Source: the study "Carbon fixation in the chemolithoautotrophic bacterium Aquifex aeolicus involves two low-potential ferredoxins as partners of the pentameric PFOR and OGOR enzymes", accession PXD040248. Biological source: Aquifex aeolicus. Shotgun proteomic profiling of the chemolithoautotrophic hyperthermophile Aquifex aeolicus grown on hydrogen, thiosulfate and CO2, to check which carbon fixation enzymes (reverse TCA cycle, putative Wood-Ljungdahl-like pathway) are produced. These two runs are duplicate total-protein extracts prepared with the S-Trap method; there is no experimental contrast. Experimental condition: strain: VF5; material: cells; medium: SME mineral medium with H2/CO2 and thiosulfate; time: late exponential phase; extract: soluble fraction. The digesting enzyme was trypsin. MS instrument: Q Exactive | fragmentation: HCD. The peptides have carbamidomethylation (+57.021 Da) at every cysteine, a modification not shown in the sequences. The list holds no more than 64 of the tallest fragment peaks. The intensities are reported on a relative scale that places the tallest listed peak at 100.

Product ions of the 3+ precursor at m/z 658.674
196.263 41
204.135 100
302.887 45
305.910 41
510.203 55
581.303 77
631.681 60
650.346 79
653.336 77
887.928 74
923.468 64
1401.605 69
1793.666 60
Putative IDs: {"KALENPENHKYPSYVGK": "90%"}
Mods: none
Formula: C89H136N24O27
Calculated monoisotopic mass: 1973.0007 Da
Share of listed intensity explained: 47%
Bonds covered: 5 of 16
From protein: LL-diaminopimelate aminotransferase (dapL, O66630)
Measured neutral mass: 1973.000 Da
Order not fixed by the main ion series: L3-K10, P12-V15, G16-K17
Peak annotations: 204.14 y2+, 581.30 b10++, 650.35 y6+, 887.93 y15++, 923.47 y16++